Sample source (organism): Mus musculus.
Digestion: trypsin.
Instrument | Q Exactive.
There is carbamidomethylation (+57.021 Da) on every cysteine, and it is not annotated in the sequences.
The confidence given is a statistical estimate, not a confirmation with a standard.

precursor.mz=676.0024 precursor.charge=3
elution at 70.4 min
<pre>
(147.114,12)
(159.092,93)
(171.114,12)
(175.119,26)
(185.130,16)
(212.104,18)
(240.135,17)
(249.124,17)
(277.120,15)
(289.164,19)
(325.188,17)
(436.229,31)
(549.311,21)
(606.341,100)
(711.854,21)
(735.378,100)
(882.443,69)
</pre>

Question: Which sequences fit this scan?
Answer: (-17.03)-QKLFESGQGWFEGLFNR (prob. 99%)

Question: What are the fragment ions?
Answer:
- 159.092: Imm-W
- 171.114: int. GL
- 175.119: y1+
- 240.135: b2+
- 249.124: int. FE-CO
- 277.120: int. FE
- 289.164: y2+
- 436.229: y3+
- 549.311: y4+
- 606.341: y5+
- 735.378: y6+
- 882.443: y7+

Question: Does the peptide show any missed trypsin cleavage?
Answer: 1 skipped, after K2.